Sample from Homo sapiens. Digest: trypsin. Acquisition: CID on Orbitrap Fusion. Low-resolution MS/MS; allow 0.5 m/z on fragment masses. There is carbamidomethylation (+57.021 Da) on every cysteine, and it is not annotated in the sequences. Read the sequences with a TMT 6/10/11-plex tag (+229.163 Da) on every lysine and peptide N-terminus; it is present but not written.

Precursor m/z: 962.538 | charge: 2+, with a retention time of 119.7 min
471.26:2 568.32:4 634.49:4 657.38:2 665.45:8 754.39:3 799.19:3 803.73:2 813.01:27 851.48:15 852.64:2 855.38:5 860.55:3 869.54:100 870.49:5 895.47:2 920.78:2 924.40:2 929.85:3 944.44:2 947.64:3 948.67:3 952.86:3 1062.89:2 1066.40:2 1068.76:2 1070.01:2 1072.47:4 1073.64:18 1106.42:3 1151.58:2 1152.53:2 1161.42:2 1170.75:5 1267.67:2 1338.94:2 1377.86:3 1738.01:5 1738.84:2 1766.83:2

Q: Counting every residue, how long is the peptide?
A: Length: 13 residues.

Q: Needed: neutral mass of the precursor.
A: The neutral mass is 1923.061 Da, from (m/z − 1.00728) × 2.

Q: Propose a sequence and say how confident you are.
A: MPEKEPPPPYLPA, 0.99

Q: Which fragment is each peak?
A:
b(7)^2: 634.49
y(6): 657.38
y(7): 754.39
b(10)^2: 813.01
y(8): 851.48
y(8)+i: 852.64
b(11)^2: 869.54
b(5): 1073.64
b(6): 1170.75
b(7): 1267.67
b(11): 1738.01
b(11)+i: 1738.84